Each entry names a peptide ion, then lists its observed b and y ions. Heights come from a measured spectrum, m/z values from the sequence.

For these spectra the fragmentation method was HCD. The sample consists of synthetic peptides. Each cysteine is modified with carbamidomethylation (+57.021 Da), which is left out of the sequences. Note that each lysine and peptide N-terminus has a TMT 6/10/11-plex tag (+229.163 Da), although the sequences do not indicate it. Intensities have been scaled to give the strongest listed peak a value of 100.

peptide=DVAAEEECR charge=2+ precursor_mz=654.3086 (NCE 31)
1) (175.119,26) <y1+>
2) (335.150,100) <y2+>
3) (345.197,43) <b1+>
4) (444.266,28) <b2+>
5) (464.192,29) <y3+>
6) (515.303,25) <b3+>
7) (586.340,29) <b4+>
8) (593.235,34) <y4+>
9) (715.382,51) <b5+>
10) (722.277,5) <y5+>
11) (793.315,16) <y6+>
12) (844.425,54) <b6+>
13) (864.352,31) <y7+>
14) (963.420,37) <y8+>
15) (973.468,88) <b7+>
16) (1133.498,12) <b8+>

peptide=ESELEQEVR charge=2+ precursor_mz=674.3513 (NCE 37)
1) (175.119,66) <y1+>
2) (274.187,100) <y2+>
3) (359.213,28) <b1+>
4) (403.230,4) <y3+>
5) (446.245,11) <b2+>
6) (531.289,33) <y4+>
7) (575.287,56) <b3+>
8) (688.371,53) <b4+>
9) (773.415,24) <y6+>
10) (817.414,70) <b5+>
11) (902.458,8) <y7+>
12) (945.473,42) <b6+>
13) (989.490,40) <y8+>
14) (1074.515,58) <b7+>

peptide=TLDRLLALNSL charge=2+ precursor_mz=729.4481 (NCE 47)
1) (132.102,26) <y1+>
2) (219.134,32) <y2+>
3) (331.218,53) <b1+>
4) (333.177,3) <y3+>
5) (414.761,18) <b5++>
6) (444.302,48) <b2+>
7) (471.303,35) <b6++>
8) (506.821,31) <b7++>
9) (559.329,100) <b3+>
10) (563.363,8) <b8++>
11) (620.385,13) <b9++>
12) (630.382,2) <y6+>
13) (663.901,3) <b10++>
14) (715.430,11) <b4+>
15) (828.514,8) <b5+>
16) (899.567,27) <y8+>
17) (941.598,15) <b6+>
18) (1012.635,11) <b7+>
19) (1014.594,5) <y9+>
20) (1127.678,5) <y10+>

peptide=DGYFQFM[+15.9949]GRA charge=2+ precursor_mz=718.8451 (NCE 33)
1) (246.156,6) <y2+>
2) (303.178,27) <y3+>
3) (345.197,100) <b1+>
4) (402.219,28) <b2+>
5) (450.213,2) <y4+>
6) (565.282,78) <b3+>
7) (597.281,2) <y5+>
8) (674.321,9) <b9++>
9) (712.350,68) <b4+>
10) (725.340,3) <y6+>
11) (840.409,96) <b5+>
12) (872.408,3) <y7+>
13) (987.477,33) <b6+>
14) (1092.493,7) <y9+>
15) (1134.513,3) <b7+>

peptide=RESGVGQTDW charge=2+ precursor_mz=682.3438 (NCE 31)
1) (205.097,9) <y1+>
2) (320.124,6) <y2+>
3) (379.722,1) <b5++>
4) (386.271,2) <b1+>
5) (408.232,2) <b6++>
6) (421.172,1) <y3+>
7) (472.262,12) <b7++>
8) (515.314,1) <b2+>
9) (522.785,9) <b8++>
10) (580.299,100) <b9++>
11) (602.346,1) <b3+>
12) (659.367,4) <b4+>
13) (758.436,4) <b5+>
14) (815.457,5) <b6+>
15) (943.516,9) <b7+>
16) (1044.564,3) <b8+>
17) (1159.590,9) <b9+>